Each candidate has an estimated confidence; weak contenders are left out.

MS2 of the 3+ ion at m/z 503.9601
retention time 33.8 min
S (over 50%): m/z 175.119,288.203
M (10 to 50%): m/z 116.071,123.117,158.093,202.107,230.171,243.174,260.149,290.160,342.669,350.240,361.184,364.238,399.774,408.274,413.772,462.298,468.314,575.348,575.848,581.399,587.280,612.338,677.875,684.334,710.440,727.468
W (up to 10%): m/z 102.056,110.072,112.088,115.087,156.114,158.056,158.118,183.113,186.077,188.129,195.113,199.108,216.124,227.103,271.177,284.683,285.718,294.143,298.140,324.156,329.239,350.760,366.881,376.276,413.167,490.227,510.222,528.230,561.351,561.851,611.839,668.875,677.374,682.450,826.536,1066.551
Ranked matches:
* [+229.1629]-VRLEVPPEADR [99%]
Modified residues: a TMT 6/10/11-plex tag on the N-terminus | Formula: C63[13C]4H113N18[15N]O20 | Share of listed intensity explained: 60% | Observed mass: 1508.858 Da
Labelled peaks: 102.056 imm(E), 112.088 imm(R-NH3), 158.093 y1-NH3, 175.119 y1, 195.113 internal-PP, 199.108 internal-PE-CO, 227.103 internal-PE, 230.171 whole tag, 243.174 b2^2, 294.143 y5^2, 298.140 internal-PEA, 324.156 internal-PPE, 329.239 b1, 342.669 y6^2, 361.184 y3, 364.238 b4^2, 413.167 internal-PEAD, 413.772 b5^2, 462.298 b6^2, 468.314 b2-NH3, 490.227 y4, 510.222 internal-PPEAD, 575.348 b8^2, 575.848 b8^2+i, 581.399 b3-NH3, 587.280 y5, 684.334 y6, 710.440 b4-NH3, 727.468 b4, 826.536 b5

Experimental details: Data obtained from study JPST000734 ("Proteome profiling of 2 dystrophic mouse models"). Organism(s): Mus musculus. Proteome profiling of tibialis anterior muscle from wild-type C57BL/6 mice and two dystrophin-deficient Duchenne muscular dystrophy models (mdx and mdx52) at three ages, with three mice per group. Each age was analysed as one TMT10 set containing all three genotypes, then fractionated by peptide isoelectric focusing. The sample: strain: C57BL/6 background; material: tibialis anterior muscle; health: mixed: healthy and Duchenne muscular dystrophy models; time: 80 weeks of age; multiplexed genotypes: wild type, mdx, mdx52 (3 mice each); fraction: IEF fraction 61. Digested with trypsin. The peptide ions were fragmented by HCD; the mass spectrometer was Q Exactive.